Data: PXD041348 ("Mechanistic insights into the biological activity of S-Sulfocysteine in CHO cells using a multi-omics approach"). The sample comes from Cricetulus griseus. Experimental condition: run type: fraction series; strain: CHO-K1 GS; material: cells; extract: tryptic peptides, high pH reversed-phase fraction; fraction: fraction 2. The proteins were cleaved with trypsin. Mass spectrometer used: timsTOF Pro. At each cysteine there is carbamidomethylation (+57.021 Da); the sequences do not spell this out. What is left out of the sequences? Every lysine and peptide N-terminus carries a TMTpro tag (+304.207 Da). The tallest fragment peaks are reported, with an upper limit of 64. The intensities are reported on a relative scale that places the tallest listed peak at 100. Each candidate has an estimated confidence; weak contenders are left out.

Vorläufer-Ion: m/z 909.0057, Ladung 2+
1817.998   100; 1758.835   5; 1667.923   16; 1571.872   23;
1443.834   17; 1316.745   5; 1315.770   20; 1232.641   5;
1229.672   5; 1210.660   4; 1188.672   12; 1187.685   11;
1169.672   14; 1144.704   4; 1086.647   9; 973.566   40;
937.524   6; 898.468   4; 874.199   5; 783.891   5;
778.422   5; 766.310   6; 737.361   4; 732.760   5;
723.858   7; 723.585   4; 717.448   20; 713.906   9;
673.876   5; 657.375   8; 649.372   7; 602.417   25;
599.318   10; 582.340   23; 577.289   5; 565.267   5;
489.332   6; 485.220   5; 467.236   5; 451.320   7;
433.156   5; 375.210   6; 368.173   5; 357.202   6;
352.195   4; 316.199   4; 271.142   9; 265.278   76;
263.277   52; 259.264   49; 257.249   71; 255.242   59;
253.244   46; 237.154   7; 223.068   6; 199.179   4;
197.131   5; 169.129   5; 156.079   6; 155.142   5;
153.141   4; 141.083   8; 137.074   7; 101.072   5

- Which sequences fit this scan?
  LAIDQQLTQQQLN [99%]

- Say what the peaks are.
  973.566: b6 | 602.417: b3 | 1571.872: b11 | 717.448: b4 | 1315.770: b9 | 1443.834: b10 | 1667.923: b12-17 | 1169.672: b8-18 | 1187.685: b8 | 1086.647: b7 | 489.332: b2 | 101.072: immonium Q

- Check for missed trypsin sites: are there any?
  There are none.

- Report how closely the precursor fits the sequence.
  m/z (calc) = 909.0080; error = -2.6 ppm.

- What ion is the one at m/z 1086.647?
  For m/z 1086.647, the assignment is b7: the first 7 residues (LAIDQQL), charge 1+.

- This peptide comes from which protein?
  PHD finger protein 6 (Phf6, G3HGI3), residues 350 to 362.